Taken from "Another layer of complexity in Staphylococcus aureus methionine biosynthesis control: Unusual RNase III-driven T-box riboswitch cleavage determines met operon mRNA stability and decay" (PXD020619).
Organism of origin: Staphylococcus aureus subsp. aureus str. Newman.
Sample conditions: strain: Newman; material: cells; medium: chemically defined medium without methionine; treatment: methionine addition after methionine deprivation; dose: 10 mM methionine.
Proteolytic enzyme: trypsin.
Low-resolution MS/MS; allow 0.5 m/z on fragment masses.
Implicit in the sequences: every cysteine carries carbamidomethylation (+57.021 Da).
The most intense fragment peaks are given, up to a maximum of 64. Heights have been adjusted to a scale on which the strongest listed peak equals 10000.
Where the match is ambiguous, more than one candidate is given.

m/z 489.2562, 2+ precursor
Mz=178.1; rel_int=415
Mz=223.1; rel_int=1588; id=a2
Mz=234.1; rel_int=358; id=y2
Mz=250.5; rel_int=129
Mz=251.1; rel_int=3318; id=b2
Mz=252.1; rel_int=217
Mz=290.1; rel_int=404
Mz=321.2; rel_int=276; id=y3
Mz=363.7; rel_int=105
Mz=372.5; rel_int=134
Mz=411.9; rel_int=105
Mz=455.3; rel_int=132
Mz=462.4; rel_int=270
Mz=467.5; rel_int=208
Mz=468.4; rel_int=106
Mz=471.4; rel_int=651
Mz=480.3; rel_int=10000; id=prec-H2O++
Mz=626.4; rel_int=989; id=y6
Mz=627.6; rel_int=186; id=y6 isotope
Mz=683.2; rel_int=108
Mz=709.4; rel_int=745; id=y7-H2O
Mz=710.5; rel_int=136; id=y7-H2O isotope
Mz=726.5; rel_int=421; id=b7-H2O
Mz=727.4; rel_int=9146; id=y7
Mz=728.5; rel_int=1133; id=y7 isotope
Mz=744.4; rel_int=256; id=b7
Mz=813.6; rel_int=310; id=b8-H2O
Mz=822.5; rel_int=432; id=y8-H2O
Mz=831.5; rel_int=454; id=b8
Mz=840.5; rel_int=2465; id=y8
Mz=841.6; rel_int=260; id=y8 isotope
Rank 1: HLTGTFSSK
Confidence: 99%
Runners-up: none in contention
Modifications: none
Monoisotopic mass: 976.4978 Da
Precursor error: +0.1 ppm
Matched intensity: 92%
Cleavages seen: 6 of 8
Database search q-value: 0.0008
Taxon: Staphylococcus aureus
Order not shown by the fragments: G4-F6